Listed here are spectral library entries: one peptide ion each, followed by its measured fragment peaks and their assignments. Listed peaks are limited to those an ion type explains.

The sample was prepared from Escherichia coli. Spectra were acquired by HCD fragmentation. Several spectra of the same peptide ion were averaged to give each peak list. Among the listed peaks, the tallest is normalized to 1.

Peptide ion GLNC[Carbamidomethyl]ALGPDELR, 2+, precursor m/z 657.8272
143.118=0.731 a_2
171.113=0.410 b_2
175.119=0.293 y_1
242.150=0.198 int(ALG)
285.156=0.233 b_3
288.203=0.294 y_2
346.118=0.305 int(NC[Carbamidomethyl]A)
417.245=0.273 y_3
499.197=0.155 b_5-17
516.222=0.158 b_5
799.431=1.000 y_7
870.466=0.597 y_8
1030.498=0.331 y_9
1144.544=0.138 y_10
Conf.: high, 99%

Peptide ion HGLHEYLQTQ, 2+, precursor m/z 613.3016
86.097=0.648 imm. L/I
101.071=0.352 imm. Q
102.055=0.145 imm. E
110.072=0.578 imm. H
130.050=0.447 y_1-17
136.076=0.304 imm. Y
147.076=1.000 y_1
195.088=0.108 b_2
230.113=0.195 y_2-18
231.097=0.113 y_2-17
248.124=0.604 y_2
267.108=0.106 int(HE)
287.640=0.337 b_5^2
308.171=0.161 b_3
358.172=0.101 y_3-18
369.173=0.531 b_6^2
417.234=0.090 a_4
425.714=0.182 b_7^2
445.230=0.169 b_4
489.742=0.154 b_8^2
546.278=0.085 a_5
574.273=0.367 b_5
709.341=0.150 a_6
737.336=0.381 b_6
822.426=0.109 a_7
850.420=0.308 b_7
978.476=0.162 b_8
Conf.: high, 99%